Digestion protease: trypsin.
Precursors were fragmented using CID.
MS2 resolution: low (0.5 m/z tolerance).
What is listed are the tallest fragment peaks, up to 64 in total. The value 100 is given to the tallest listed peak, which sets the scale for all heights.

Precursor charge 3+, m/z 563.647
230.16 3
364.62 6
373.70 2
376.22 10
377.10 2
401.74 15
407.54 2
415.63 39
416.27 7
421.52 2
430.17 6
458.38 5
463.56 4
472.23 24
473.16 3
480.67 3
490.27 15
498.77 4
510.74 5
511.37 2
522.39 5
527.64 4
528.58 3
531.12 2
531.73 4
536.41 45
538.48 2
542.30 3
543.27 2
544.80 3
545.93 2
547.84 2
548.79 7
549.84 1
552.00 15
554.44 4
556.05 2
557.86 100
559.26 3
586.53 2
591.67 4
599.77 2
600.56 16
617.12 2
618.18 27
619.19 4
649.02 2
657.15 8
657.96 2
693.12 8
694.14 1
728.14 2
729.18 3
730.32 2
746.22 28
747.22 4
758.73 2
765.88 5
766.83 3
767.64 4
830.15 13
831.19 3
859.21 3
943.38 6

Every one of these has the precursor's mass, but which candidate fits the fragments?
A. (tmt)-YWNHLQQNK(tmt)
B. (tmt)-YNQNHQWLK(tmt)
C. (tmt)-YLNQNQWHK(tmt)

Answer: A
Match counts for b and y ions: 18 for A, 6 for B and 3 for C.

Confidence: very high, 99%
Labelled peaks: 557.86: precursor-H2O^3, 536.41: b6^2, 415.63: b4^2, 746.22: y4, 618.18: y3, 472.23: b5^2 or y2-H2O, 600.56: b7^2, 490.27: y2, 830.15: b4, 376.22: y1, 693.12: b3, 657.15: b8^2, 430.17: y5^2, 943.38: b5, 619.19: y3 iso1, 747.22: y4 iso1, 498.77: y6^2, 831.19: b4 iso1, 859.21: y5, 373.70: y4^2, 377.10: y1 iso1, 694.14: b3 iso1